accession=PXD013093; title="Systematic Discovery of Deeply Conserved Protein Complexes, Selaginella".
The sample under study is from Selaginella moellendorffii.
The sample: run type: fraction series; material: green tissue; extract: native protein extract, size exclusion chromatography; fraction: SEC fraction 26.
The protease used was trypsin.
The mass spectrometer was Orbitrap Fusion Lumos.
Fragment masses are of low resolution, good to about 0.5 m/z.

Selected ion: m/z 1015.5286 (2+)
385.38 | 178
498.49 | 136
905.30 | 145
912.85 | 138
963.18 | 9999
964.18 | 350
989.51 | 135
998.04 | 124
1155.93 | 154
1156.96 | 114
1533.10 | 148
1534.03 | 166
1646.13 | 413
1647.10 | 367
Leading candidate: DVAAQYVQGWDWIIPIR
Posterior probability: 0.90
Modified residues: none; Molecular formula: C96H140N24O25; Calculated monoisotopic mass: 2029.0421 Da; Explained intensity: 10%; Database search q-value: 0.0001; Observed mass: 2029.043 Da
Fragment annotation:
y_7	912.85
b_13	1533.10
b_13 13C	1534.03
b_14	1646.13
b_14 13C	1647.10